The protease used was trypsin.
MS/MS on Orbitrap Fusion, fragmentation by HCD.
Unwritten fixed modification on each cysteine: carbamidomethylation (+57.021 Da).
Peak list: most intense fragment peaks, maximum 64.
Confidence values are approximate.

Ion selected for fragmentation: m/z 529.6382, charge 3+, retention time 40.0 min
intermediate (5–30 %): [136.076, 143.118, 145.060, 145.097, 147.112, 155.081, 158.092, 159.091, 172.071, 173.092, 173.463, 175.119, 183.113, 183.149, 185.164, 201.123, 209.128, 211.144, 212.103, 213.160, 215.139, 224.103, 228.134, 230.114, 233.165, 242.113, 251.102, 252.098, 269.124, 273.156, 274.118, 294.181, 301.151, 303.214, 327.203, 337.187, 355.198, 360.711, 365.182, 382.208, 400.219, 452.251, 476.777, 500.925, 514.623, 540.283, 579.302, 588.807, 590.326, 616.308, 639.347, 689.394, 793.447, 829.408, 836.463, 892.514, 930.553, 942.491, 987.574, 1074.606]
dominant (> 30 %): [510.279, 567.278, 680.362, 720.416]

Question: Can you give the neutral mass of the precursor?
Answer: 1585.893 Da, which is the difference m/z − 1.00728 multiplied by 3.

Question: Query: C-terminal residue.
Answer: Arginine, R.

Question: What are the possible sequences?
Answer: ATGAVISGPIPLPTHR, probability 0.99

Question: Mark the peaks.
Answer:
a2: 145.097
b2-H2O: 155.081
y1-NH3: 158.092
b2: 173.092
y1: 175.119
b3-H2O: 212.103
SGP-H2O internal: 224.103
GAV internal: 228.134
b3: 230.114
SGP internal: 242.113
a4: 273.156
b4: 301.151
ISGP internal: 355.198
y6++: 360.711
b5-H2O: 382.208
b5: 400.219
y4: 510.279
b8-H2O: 639.347
y6: 720.416
y8: 930.553
y9: 987.574
y10: 1074.606

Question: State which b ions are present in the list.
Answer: b2, b3, b4 and b5.